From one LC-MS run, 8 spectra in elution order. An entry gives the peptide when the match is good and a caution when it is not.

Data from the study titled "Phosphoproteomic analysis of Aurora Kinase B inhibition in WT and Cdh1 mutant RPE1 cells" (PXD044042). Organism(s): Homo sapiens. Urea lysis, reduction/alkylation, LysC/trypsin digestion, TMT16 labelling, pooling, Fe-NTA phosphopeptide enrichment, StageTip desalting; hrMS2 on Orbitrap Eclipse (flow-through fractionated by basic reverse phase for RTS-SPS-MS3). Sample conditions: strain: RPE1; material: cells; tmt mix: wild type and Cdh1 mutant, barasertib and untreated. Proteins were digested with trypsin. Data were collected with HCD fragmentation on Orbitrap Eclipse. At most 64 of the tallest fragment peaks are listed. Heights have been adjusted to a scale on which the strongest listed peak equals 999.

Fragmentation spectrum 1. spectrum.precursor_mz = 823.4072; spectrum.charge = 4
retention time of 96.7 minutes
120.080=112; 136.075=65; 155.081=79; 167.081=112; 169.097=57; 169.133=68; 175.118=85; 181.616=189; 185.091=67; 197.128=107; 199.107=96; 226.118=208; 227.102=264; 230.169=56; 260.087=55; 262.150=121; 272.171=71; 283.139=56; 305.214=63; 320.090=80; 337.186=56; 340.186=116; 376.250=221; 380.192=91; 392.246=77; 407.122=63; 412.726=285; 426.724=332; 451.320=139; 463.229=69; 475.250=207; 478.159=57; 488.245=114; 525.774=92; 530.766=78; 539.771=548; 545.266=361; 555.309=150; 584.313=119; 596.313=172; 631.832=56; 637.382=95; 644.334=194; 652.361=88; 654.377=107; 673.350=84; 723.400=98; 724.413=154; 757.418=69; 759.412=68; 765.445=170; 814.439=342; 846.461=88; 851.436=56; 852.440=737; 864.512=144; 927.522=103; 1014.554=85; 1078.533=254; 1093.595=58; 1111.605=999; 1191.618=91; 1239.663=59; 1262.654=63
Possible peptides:
- [TMTpro]-SYVS[Phospho]EPELATLSGDM[Oxidation]AQPSLGLVGPESR - 90%
Modified residues: a TMTpro tag on the N-terminus, phosphorylation on S4 and oxidation on M15
Monoisotopic mass: 3289.5750 Da
Precursor mass error: +7.5 ppm
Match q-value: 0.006
Annotation: y11 = 1111.605, b5-H3PO4 = 852.440, y5 = 545.266, y8 = 814.439, int. EP = 227.102, b7-H3PO4 = 1078.533, int. QP = 226.118, y6 = 644.334, b2 = 555.309, y2 = 262.150, int. PEL = 340.186, y4 = 488.245, int. PS-H2O = 167.081, b3 = 654.377, y9 = 927.522, b4-H3PO4 = 723.400, int. EP-CO = 199.107, b8-H3PO4 = 1191.618, y1 = 175.118, y10 = 1014.554, int. GDM[Oxidation] = 320.090, int. GP = 155.081, b1 = 392.246, y7 = 757.418, int. PS = 185.091, immonium Y = 136.075, int. SGDM[Oxidation] = 407.122, b9-H3PO4 = 1262.654, whole tag = 305.214, y12 = 1239.663, y11-H2O = 1093.595, int. SGD = 260.087

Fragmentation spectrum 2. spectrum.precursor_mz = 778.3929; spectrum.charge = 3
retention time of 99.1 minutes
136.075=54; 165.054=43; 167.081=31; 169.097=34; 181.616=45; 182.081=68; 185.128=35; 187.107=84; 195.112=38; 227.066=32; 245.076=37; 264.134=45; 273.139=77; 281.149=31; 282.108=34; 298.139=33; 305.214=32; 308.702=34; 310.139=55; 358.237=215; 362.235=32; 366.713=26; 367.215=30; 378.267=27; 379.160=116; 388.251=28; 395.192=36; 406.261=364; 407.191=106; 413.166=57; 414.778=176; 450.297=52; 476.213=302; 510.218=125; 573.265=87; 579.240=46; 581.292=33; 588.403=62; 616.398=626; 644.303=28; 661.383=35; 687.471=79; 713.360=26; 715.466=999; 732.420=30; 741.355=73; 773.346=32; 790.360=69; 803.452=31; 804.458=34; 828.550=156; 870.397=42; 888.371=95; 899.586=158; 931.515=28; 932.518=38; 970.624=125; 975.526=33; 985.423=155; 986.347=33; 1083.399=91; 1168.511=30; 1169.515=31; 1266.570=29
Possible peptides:
- [TMTpro]-TPLVLAAPPPDS[Phospho]PPAEDVY - 99%
Modified residues: a TMTpro tag on the N-terminus and phosphorylation on S12
Monoisotopic mass: 2332.1564 Da
Precursor mass error: +0.2 ppm
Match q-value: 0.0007
Annotation: b4 = 715.466, b3 = 616.398, b1 = 406.261, b6 = 899.586, b5 = 828.550, int. PPAED = 510.218, b7 = 970.624, int. PPPD = 407.191, a4 = 687.471, y7 = 790.360, y1 = 182.081, a3 = 588.403, int. PAED = 413.166, int. PPD = 310.139, immonium Y = 136.075, int. PP = 195.112, int. ED = 245.076, int. PPAE = 395.192, int. LA = 185.128, int. AP = 169.097, int. PAE = 298.139, whole tag = 305.214, int. ED-H2O = 227.066, y11-H3PO4 iso1 = 1169.515, y2 = 281.149, y11-H3PO4 = 1168.511, a1 = 378.267

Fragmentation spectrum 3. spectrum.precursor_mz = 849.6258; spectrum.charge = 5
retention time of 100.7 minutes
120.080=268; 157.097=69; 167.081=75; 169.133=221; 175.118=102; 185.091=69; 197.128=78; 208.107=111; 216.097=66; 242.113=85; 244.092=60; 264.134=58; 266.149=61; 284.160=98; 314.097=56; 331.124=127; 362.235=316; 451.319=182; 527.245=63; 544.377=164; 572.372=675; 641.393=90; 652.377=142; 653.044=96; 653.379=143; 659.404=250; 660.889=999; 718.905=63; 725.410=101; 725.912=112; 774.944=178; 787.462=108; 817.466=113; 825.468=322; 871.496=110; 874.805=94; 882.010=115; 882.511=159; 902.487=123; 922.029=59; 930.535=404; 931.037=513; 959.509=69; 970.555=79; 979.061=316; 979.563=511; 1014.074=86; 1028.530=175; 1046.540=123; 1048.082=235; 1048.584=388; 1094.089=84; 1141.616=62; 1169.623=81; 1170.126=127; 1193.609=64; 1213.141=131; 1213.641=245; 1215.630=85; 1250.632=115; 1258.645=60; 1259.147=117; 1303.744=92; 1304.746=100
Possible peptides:
- [TMTpro]-GPLSQN[Deamidated]GS[Phospho]FGPSPVSGGEC[Carbamidomethyl]SPPLTVEPPVRPLSATLNR - 90%
Modified residues: a TMTpro tag on the N-terminus, deamidation on N6, phosphorylation on S8 and carbamidomethylation on C19
Monoisotopic mass: 4243.0945 Da
Precursor mass error: -0.4 ppm
Annotation: y12++ = 660.889, b3 = 572.372, y17++ iso1 = 931.037, y18++ iso1 = 979.563, y17++ = 930.535, y15++ = 825.468, b1 = 362.235, y18++ = 979.061, immonium F = 120.080, b4 = 659.404, int. PV-CO = 169.133, y14++ = 774.944, b8-H3PO4 = 1028.530, a3 = 544.377, y16++ iso1 = 882.511, y18+++ iso1 = 653.379, y12-NH3++ = 652.377, int. SQN[Deamidated] = 331.124, b6 = 902.487, y24-NH3++ = 1259.147, y16++ = 882.010, y13++ iso1 = 725.912, y8 = 871.496, b5 = 787.462, y1 = 175.118, y13++ = 725.410, y12-NH3 iso1 = 1304.746, int. SPV = 284.160, y18+++ = 653.044, y12-NH3 = 1303.744, b4-H2O = 641.393, y19-NH3++ = 1014.074, y23-NH3++ = 1215.630, int. GPS = 242.113, y20-NH3++ = 1094.089, y18-NH3++ = 970.555, int. PV = 197.128, int. PS-H2O = 167.081, int. PS = 185.091, int. PS-CO = 157.097, b7 = 959.509, int. SQ = 216.097, int. PVSGGE = 527.245, int. SPV-H2O = 266.149, y24-H2O++ = 1258.645, int. QN[Deamidated] = 244.092, y17-NH3++ = 922.029

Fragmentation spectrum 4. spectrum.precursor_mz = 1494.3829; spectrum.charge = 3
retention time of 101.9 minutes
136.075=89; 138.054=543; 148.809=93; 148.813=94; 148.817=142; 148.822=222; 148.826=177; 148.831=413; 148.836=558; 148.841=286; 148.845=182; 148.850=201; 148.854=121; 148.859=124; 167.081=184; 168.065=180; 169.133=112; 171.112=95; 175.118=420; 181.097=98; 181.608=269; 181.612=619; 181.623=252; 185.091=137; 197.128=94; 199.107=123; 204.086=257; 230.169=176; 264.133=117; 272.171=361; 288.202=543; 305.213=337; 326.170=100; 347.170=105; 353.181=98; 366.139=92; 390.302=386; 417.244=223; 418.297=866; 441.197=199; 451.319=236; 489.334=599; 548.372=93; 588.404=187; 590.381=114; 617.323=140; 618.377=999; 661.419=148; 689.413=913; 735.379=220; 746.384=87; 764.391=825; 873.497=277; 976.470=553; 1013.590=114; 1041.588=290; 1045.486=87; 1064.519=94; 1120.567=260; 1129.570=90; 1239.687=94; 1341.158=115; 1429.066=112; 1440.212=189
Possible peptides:
- [TMTpro]-LAEAPSPAPTPS[Phospho]PTPVEDLGPQTSTSPGRLS[Phospho]PDFAEELR as its M+2 isotope - 45%
- [TMTpro]-LAEAPSPAPTPSPT[Phospho]PVEDLGPQTSTSPGRLS[Phospho]PDFAEELR as its M+2 isotope - 20%
Annotation (top candidate): b3 = 618.377, b4 = 689.413, b1 = 418.297, y6 = 764.391, b2 = 489.334, y8 = 976.470, y2 = 288.202, y1 = 175.118, a1 = 390.302, whole tag = 305.213, b8 = 1041.588, b6 = 873.497, y21-H3PO4++ = 1120.567, y3 = 417.244, int. PVED = 441.197, int. PS-H2O = 167.081, a4 = 661.419, y5 = 617.323, int. PS = 185.091, int. PT = 199.107, a8 = 1013.590, a3 = 590.381, int. PV-CO = 169.133, int. PVE = 326.170, int. PT-H2O = 181.097, int. APSP = 353.181, int. LG = 171.112, b10 = 1239.687, int. PV = 197.128, y9-H3PO4 = 1045.486, y6-H2O = 746.384

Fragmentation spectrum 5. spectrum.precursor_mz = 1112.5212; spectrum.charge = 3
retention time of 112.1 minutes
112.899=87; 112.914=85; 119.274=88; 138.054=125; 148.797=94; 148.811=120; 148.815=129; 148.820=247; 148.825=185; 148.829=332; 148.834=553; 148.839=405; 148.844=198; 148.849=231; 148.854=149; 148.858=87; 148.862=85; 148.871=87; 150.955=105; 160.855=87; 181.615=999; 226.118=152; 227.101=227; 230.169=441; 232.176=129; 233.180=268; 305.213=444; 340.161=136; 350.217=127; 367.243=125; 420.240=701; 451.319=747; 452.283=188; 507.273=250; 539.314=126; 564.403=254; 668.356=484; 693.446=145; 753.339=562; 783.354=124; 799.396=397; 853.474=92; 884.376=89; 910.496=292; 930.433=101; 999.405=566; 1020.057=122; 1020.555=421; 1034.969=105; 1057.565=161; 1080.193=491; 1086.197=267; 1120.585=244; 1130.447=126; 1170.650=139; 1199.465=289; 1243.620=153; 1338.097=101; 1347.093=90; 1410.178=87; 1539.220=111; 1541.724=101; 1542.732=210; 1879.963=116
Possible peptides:
- [TMTpro]-DSMDMDMS[Phospho]PLRPQNYLFGC[Carbamidomethyl]ELK[TMTpro] - 99%
Modified residues: a TMTpro tag on the N-terminus, phosphorylation on S8, carbamidomethylation on C19 and a TMTpro tag on K22
Monoisotopic mass: 3334.5393 Da
Precursor mass error: +0.7 ppm
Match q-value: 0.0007
Annotation: y1 = 451.319, b1 = 420.240, b6 = 999.405, b4 = 753.339, whole tag = 305.213, y5 = 910.496, b8-H3PO4 = 1199.465, y2 = 564.403, b2 = 507.273, y6 = 1057.565, y3 = 693.446, y7 = 1170.650, int. PQN = 340.161, b7 = 1130.447, int. PLR = 367.243, b11-H3PO4++ = 783.354, y14++ = 1020.057, y4 = 853.474, b5 = 884.376

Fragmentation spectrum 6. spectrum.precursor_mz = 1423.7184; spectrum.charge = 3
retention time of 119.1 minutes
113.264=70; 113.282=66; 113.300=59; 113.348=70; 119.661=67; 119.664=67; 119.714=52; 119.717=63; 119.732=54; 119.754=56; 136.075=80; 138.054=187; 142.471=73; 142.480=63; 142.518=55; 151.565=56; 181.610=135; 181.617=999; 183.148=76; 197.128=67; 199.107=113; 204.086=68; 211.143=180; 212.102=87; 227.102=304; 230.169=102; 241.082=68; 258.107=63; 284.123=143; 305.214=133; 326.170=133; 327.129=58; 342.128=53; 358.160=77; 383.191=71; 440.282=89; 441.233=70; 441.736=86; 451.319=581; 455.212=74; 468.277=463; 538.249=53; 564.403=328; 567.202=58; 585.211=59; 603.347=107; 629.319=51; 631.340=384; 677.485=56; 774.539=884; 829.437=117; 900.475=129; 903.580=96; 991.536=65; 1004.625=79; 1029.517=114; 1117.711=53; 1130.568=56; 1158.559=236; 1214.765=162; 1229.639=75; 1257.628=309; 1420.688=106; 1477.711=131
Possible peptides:
- [TMTpro]-YYPTAEEVYGPEVETIVQEEDT[Phospho]QPLTEPIIK[TMTpro] - 50%
- [TMTpro]-YYPTAEEVYGPEVET[Phospho]IVQEEDTQPLTEPIIK[TMTpro] - 50%
Annotation (top candidate): y4 = 774.539, y1 = 451.319, b1 = 468.277, b2 = 631.340, y2 = 564.403, b8 = 1257.628, int. PE = 227.102, b7 = 1158.559, int. PL = 211.143, y8 = 1214.765, int. GPE = 284.123, int. PEV = 326.170, whole tag = 305.214, b10 = 1477.711, b5 = 900.475, b4 = 829.437, b6 = 1029.517, int. PT = 199.107, a2 = 603.347, b9 = 1420.688, y5 = 903.580, a1 = 440.282, immonium Y = 136.075, y6 = 1004.625, int. EEV = 358.160, int. PL-CO = 183.148, a8 = 1229.639, int. PEVE = 455.212, int. GPEV = 383.191, int. PLTE = 441.233, int. QE = 258.107, y3 = 677.485, a7 = 1130.568, y7 = 1117.711

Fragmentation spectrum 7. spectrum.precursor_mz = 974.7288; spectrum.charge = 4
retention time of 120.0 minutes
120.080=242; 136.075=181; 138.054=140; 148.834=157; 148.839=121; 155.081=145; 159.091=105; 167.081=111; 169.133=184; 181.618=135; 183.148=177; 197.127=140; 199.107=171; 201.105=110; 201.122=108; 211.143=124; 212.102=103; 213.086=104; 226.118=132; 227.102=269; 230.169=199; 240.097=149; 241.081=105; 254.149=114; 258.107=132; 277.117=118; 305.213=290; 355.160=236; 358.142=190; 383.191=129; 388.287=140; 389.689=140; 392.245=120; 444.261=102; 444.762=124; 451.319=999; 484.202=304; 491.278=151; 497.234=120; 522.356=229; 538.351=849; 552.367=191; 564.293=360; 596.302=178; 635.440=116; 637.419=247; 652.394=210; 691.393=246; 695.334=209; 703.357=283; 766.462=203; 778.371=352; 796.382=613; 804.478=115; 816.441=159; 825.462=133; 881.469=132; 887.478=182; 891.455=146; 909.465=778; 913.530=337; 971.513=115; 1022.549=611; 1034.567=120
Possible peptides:
- [TMTpro]-GEPDLASGSDVNGSTESFEMVIEEATIDSATK[TMTpro] as its M+1 isotope - 30%
- [TMTpro]-GEPDLASGSDVN[Deamidated]GSTESFEMVIEEATIDSATK[TMTpro] - 30%
Annotation (top candidate): y1 = 451.319, whole tag = 305.213, b4 = 703.357, immonium F = 120.080, y2 = 552.367, b6 = 887.478, b5 = 816.441, b2 = 491.278, y5 = 825.462

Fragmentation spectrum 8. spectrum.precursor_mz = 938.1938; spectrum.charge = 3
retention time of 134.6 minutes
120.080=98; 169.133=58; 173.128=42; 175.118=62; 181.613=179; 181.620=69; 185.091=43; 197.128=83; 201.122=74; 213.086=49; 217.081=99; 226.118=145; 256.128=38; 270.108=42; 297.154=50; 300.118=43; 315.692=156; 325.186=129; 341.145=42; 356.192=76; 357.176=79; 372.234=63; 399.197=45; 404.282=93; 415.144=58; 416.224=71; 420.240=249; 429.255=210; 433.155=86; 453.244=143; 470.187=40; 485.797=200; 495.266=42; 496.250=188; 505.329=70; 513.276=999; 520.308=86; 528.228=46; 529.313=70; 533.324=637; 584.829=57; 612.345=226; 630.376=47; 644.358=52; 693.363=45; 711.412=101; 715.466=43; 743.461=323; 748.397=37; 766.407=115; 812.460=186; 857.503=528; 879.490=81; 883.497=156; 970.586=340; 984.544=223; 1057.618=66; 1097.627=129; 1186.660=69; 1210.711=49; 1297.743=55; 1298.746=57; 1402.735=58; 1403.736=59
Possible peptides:
- [TMTpro]-DIPINISETDLSLLTATVVPPSGR - 99%
Modified residues: a TMTpro tag on the N-terminus
Monoisotopic mass: 2811.5554 Da
Precursor mass error: +1.5 ppm
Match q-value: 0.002
Annotation: y5 = 513.276, b2 = 533.324, b5 = 857.503, b6 = 970.586, b4 = 743.461, b1 = 420.240, y6 = 612.345, y10 = 984.544, y5-NH3 = 496.250, y8 = 812.460, y9 = 883.497, int. PIN = 325.186, y11 = 1097.627, y7 = 711.412, int. SE = 217.081, int. SETD = 433.155, int. VP = 197.128, int. IS = 201.122, y4 = 416.224, a2 = 505.329, b8 = 1186.660, b7 = 1057.618, y1 = 175.118, b10 iso1 = 1403.736, int. VP-CO = 169.133, b10 = 1402.735, y13 iso1 = 1298.746, y13 = 1297.743, y12 = 1210.711, b3 = 630.376, y4-NH3 = 399.197, int. PS = 185.091, a4 = 715.466, int. IS-CO = 173.128, y5-H2O = 495.266